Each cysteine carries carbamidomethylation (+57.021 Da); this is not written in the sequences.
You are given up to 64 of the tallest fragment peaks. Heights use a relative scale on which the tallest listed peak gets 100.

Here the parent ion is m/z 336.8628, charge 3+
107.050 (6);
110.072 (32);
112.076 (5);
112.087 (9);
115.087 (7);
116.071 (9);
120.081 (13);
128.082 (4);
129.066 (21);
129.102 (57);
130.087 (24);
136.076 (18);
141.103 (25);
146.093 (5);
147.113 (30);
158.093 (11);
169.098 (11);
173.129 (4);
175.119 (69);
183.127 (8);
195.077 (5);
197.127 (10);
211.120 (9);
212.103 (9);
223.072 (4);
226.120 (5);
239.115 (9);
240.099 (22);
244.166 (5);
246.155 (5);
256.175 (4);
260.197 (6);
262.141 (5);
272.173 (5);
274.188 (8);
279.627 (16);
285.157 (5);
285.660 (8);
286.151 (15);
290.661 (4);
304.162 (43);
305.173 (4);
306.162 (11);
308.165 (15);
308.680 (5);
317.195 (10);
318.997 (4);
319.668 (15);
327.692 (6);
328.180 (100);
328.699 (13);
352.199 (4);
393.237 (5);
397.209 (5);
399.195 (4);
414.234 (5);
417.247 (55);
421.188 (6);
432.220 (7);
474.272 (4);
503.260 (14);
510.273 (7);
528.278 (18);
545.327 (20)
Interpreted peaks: nothing assigned
Ranked matches: unknown
Measured neutral mass: 1007.567 Da

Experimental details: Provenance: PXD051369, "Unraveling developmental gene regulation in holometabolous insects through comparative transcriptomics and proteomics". Sample organism: Bombyx mori. Developmental time course of the silkworm Bombyx mori covering egg, larval, pupal and adult stages, profiled by paired proteomics and 3' RNA-seq from the same whole-animal samples. Five pooled replicates per timepoint were measured by label-free single-shot proteomics to characterise stage-specific protein dynamics and compare them with transcripts and with Drosophila melanogaster. Proteolysis was carried out with trypsin. Mass spectrometer: Orbitrap Exploris 480. Fragmentation method: HCD.